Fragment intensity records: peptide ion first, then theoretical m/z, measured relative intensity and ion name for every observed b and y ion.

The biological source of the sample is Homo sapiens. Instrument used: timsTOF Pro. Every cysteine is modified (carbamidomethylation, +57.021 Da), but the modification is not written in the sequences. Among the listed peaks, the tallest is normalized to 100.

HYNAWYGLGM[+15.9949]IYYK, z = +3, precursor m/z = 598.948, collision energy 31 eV
301.130 100 b2
473.239 36 y3
486.210 40 b4
672.289 16 b5
733.359 36 y5
790.380 79 y6
960.486 33 y8

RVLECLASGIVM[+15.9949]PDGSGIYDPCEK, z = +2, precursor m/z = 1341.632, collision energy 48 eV
436.186 55 y3
498.303 90 b4
533.239 100 y4
648.266 23 y5
811.329 32 y6
842.455 11 b7
981.435 27 y8
1125.488 60 y10
1240.515 24 y11

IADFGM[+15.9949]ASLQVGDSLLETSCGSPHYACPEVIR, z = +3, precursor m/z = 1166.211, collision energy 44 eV
300.155 32 b3
447.224 37 b4
613.367 32 y5
651.281 72 b6
722.318 52 b7
809.350 40 b8
1007.498 22 y8
1050.492 59 b10
1149.561 23 b11
1174.536 44 y21(2+)
1241.609 27 y10
1245.567 54 b24(2+)
1288.099 83 y23(2+)
1327.099 100 b25(2+)
1388.157 36 y25(2+)
1423.676 10 y26(2+)
1525.704 10 y28(2+)

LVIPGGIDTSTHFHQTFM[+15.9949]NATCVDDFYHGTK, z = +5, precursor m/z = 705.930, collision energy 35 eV
213.160 81 b2
305.182 94 y3
326.244 46 b3
434.203 69 y7(2+)
442.241 95 y4
491.717 87 y8(2+)
541.251 39 y9(2+)
605.304 100 y5
621.266 95 y10(2+)
707.309 64 y12(2+)
738.386 11 b14(2+)
752.373 25 y6
764.330 46 y13(2+)
867.400 21 y7
911.382 53 y15(2+)
926.473 43 b17(2+)
982.427 32 y8
1081.495 91 y9
1241.526 14 y10
1342.573 11 y11

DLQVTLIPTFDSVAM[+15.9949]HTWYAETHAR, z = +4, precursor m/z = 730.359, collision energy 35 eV
229.118 49 b2
357.177 41 b3
383.215 40 y3
456.245 49 b4
484.263 30 y4
557.293 51 b5
613.305 35 y5
636.299 44 y10(2+)
670.377 47 b6
684.342 45 y6
709.817 35 y11(2+)
745.336 42 y12(2+)
783.461 16 b7
794.870 32 y13(2+)
838.386 15 y14(2+)
847.406 27 y7
880.514 29 b8
895.899 32 y15(2+)
943.472 54 b17(2+)
969.434 32 y16(2+)
1019.957 37 y17(2+)
1033.485 22 y8
1036.511 54 b18(2+)
1068.484 100 y18(2+)
1118.043 29 b19(2+)
1125.026 26 y19(2+)
1134.533 6 y9
1181.568 35 y20(2+)
1232.092 24 y21(2+)
1271.592 29 y10
1588.733 6 y13

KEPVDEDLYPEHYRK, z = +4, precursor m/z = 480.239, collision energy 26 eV
258.145 22 b2
302.172 30 y4(2+)
303.214 35 y2
355.198 22 b3
366.693 45 y5(2+)
415.219 64 y6(2+)
454.266 28 b4
463.727 31 b8(2+)
466.277 43 y3
496.751 27 y7(2+)
553.293 33 y8(2+)
569.293 38 b5
603.336 29 y4
610.807 100 y9(2+)
698.336 29 b6
732.379 30 y5
813.362 21 b7
829.432 42 y6
926.447 5 b8
992.495 8 y7
1105.579 10 y8

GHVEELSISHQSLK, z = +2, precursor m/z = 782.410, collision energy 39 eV
294.156 49 b3
347.229 65 y3
423.199 69 b4
475.287 66 y4
665.325 72 b6
699.378 44 y6
812.462 81 y7
899.495 76 y8
1012.579 41 y9
1270.664 100 y11

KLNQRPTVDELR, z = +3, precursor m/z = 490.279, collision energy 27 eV
288.203 32 y2
415.224 11 y7(2+)
417.246 38 y3
484.288 10 b4
493.275 28 y8(2+)
532.273 20 y4
557.304 33 y9(2+)
591.317 17 b10(2+)
614.326 60 y10(2+)
631.341 23 y5
640.389 17 b5
670.868 100 y11(2+)
732.389 22 y6
829.441 29 y7
838.489 23 b7
1181.627 6 b10

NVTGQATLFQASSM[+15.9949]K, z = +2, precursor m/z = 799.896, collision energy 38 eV
315.166 32 b3
381.180 71 y3
468.212 49 y4
500.246 92 b5
539.249 68 y5
571.283 100 b6
667.308 43 y6
672.331 38 b7
785.415 33 b8
814.376 95 y7
927.460 46 y8
932.484 35 b9
1028.508 45 y9
1060.542 10 b10
1099.545 57 y10
1131.579 10 b11
1284.625 41 y12
1385.673 38 y13

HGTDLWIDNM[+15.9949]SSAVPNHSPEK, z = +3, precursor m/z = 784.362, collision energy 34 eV
299.153 57 y5(2+)
355.666 59 b6(2+)
356.175 38 y6(2+)
373.208 26 y3
404.701 56 y7(2+)
411.162 62 b4
412.208 68 b7(2+)
454.235 72 y8(2+)
460.240 57 y4
469.722 40 b8(2+)
489.754 45 y9(2+)
524.246 44 b5
526.743 25 b9(2+)
533.270 45 y10(2+)
597.299 32 y5
600.261 47 b10(2+)
643.777 43 b11(2+)
650.304 49 y12(2+)
687.293 28 b12(2+)
707.325 41 y13(2+)
710.326 79 b6
711.342 18 y6
722.812 55 b13(2+)
764.838 56 y14(2+)
772.346 52 b14(2+)
808.395 100 y7
821.380 47 y15(2+)
823.410 37 b7
907.463 43 y8
938.437 34 b8
978.500 16 y9
989.939 26 b18(2+)
1038.466 7 b19(2+)
1052.480 19 b9
1065.532 7 y10
1079.000 9 y19(2+)
1102.987 33 b20(2+)
1107.510 31 y20(2+)
1152.564 7 y11
1199.515 39 b10

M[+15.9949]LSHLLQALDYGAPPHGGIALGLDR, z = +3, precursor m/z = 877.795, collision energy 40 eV
261.127 12 b2
290.146 15 y2
348.159 13 b3
379.232 9 y7(2+)
403.230 10 y3
455.744 19 b8(2+)
460.251 10 y4
485.218 6 b4
504.783 18 y10(2+)
512.286 14 b9(2+)
553.309 13 y11(2+)
569.800 17 b10(2+)
573.336 12 y5
598.302 21 b5
601.836 100 y12(2+)
637.354 8 y13(2+)
644.373 15 y6
651.332 9 b11(2+)
679.842 9 b12(2+)
711.386 27 b6
747.397 8 y15(2+)
757.457 9 y7
804.910 11 y16(2+)
814.478 8 y8
839.444 14 b7
861.452 18 y17(2+)
871.500 11 y9
896.971 18 y18(2+)
910.482 10 b8
961.000 17 y19(2+)
1008.559 12 y10
1017.542 19 y20(2+)
1023.566 5 b9
1074.084 18 y21(2+)
1086.567 20 b21(2+)
1105.611 5 y11
1138.593 9 b10
1142.614 5 y22(2+)
1202.664 14 y12
1229.133 18 b24(2+)
1242.672 2 y24(2+)
1301.656 7 b11
1358.677 13 b12
1429.714 12 b13

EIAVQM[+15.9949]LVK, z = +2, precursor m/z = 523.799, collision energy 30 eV
243.134 53 b2
246.181 60 y2
359.265 17 y3
506.301 47 y4
634.359 45 y5
733.428 64 y6
804.465 100 y7
917.549 30 y8

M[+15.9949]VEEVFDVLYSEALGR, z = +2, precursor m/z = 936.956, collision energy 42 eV
247.111 100 b2
345.224 37 y3
376.154 16 b3
416.262 17 y4
505.196 62 b4
604.265 8 b5
632.336 62 y6
751.333 36 b6
795.400 9 y7
866.360 20 b7
908.484 8 y8
965.428 80 b8
1007.552 19 y9
1122.579 9 y10
1269.647 21 y11
1497.758 20 y13